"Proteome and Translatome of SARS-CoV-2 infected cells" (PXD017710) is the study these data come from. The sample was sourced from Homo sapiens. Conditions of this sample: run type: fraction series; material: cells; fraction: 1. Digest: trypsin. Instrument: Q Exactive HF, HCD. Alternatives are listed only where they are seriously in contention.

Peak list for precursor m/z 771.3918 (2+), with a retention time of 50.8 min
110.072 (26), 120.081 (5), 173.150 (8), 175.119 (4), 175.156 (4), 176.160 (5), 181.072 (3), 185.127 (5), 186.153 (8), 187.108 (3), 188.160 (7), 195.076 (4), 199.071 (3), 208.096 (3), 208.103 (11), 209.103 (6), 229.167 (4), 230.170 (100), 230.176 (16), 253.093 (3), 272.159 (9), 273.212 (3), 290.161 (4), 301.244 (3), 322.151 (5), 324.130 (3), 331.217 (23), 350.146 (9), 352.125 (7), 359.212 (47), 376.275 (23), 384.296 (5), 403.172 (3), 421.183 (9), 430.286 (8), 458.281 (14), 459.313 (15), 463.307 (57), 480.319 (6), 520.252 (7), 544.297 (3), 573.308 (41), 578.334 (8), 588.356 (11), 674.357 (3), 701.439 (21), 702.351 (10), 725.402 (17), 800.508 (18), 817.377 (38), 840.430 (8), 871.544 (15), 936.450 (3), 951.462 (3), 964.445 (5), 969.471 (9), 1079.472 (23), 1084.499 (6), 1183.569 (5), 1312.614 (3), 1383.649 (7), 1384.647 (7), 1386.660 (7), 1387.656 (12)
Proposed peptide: (tmt)-EVDEDFDSK(tmt) - 99%
Chemical formula: C61[13C]8H106N12[15N]2O25
Calculated monoisotopic mass: 1540.7663 Da
Error: +1.8 ppm
Explained intensity: 59%
Backbone bonds with an ion: 8 of 8
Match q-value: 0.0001
Protein: EF-hand domain-containing protein D2 (EFHD2, Q96C19)
Position in protein: 139-147
Species: Homo sapiens
Neutral mass: 1540.769 Da
Order taken from the database: none
Ion assignments: 120.081 imm F | 230.170 cleaved tag | 331.217 a1 | 359.212 b1 | 376.275 y1 | 430.286 a2 | 458.281 b2 | 463.307 y2 | 573.308 b3 | 578.334 y3 | 674.357 a4 | 702.351 b4 | 725.402 y4 | 817.377 b5 | 840.430 y5 | 936.450 a6 | 951.462 y6-H2O | 964.445 b6 | 969.471 y6 | 1079.472 b7 | 1084.499 y7 | 1183.569 y8